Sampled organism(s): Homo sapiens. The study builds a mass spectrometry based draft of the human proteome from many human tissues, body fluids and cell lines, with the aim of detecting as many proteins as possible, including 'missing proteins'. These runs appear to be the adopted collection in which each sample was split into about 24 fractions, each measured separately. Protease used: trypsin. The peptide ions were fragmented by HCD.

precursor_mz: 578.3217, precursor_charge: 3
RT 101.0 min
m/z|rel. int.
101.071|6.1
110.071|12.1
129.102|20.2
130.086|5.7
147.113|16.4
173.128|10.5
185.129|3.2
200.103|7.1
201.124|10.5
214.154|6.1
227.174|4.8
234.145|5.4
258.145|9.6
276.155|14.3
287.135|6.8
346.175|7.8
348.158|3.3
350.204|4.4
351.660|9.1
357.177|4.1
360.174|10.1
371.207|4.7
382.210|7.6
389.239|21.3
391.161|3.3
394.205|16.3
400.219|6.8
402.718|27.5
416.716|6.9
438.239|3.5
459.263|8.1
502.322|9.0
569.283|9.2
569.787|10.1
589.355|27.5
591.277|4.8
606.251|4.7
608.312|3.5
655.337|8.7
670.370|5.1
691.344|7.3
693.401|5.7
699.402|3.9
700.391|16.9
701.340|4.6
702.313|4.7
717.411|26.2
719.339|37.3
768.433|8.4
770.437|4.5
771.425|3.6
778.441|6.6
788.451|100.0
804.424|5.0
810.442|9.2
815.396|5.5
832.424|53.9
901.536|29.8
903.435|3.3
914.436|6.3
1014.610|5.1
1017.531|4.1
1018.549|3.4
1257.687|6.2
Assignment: LSM[+15.9949]KDQLIAQSLLEK (99%)
Theoretical neutral mass: 1731.9441 Da; Precursor mass error: -0.5 ppm; Intensity explained: 76%; Species: Homo sapiens; Neutral mass: 1731.943 Da; Order not shown by the fragments: K4-D5
Peak annotations: y1 +K at 147.113, y2 +E at 276.155, y3 +L at 389.239, y4 +L at 502.322, y5 +S at 589.355, y6 +Q at 717.411, y7 +A at 788.451, y8 +I at 901.536, y9 +L at 1014.610, y12(2+) +KDQ at 693.401, y14(2+) +SM[+15.9949] at 810.442, b2 +LS at 201.124, b3 +M[+15.9949] at 348.158, b5 +KD at 591.277, b6 +Q at 719.339, b6(2+) at 360.174, b7 +L at 832.424, b7(2+) at 416.716, y1-H2O at 129.102, y1-NH3 at 130.086, y2-H2O at 258.145, y6-H2O at 699.402, y6-NH3 at 700.391, y6-H2O(2+) at 350.204, y7-H2O at 770.437, y7-NH3 at 771.425, y14-CH4SO(2+) at 778.441, b5-H2O(2+) at 287.135, b6-CH4SO at 655.337, b6-NH3 at 702.313, b6-NH3(2+) at 351.660, b7-NH3 at 815.396, a2 at 173.128, a6 at 691.344, a7 at 804.424, internal IA at 185.129, internal AQ at 200.103, internal LI at 227.174, internal DQL at 357.177, internal IAQS at 400.219, imm. Q at 101.071